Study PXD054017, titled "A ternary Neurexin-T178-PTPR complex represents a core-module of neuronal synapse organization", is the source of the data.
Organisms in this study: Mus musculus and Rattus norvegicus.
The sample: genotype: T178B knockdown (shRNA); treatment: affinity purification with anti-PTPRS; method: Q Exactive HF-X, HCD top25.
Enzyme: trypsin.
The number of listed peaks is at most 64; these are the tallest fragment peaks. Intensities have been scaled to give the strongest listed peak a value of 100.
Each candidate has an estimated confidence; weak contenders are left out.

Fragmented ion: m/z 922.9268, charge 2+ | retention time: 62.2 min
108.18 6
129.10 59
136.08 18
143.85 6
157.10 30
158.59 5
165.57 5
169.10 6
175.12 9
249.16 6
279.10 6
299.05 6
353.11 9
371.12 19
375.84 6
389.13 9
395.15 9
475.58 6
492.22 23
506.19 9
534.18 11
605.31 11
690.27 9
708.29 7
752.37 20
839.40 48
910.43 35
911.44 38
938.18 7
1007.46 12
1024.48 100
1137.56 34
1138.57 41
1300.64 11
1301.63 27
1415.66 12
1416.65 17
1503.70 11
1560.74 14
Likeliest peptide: GVEGSDYINASFID[-18.0106]GYR (prob. 0.45) or GVEGSDYINASFLD[-18.0106]GYR (prob. 0.45)
Measured neutral mass: 1843.839 Da
Fragment assignments (first sequence):
108.18 6 unknown
129.10 59 a2
136.08 18 imm Y
143.85 6 unknown
157.10 30 b2
158.59 5 unknown
165.57 5 unknown
169.10 6 unknown
175.12 9 y1
249.16 6 unknown
279.10 6 internal DY
299.05 6 unknown
353.11 9 unknown
371.12 19 unknown
375.84 6 unknown
389.13 9 internal EGSD
395.15 9 unknown
475.58 6 unknown
492.22 23 y4
506.19 9 unknown
534.18 11 unknown
605.31 11 y5
690.27 9 b7-H2O
708.29 7 b7
752.37 20 y6
839.40 48 y7
910.43 35 y8
911.44 38 y8 isotope
938.18 7 unknown
1007.46 12 y9-NH3
1024.48 100 y9
1137.56 34 y10
1138.57 41 y10 isotope
1300.64 11 y11
1301.63 27 unknown
1415.66 12 y12
1416.65 17 y12 isotope
1503.70 11 unknown
1560.74 14 unknown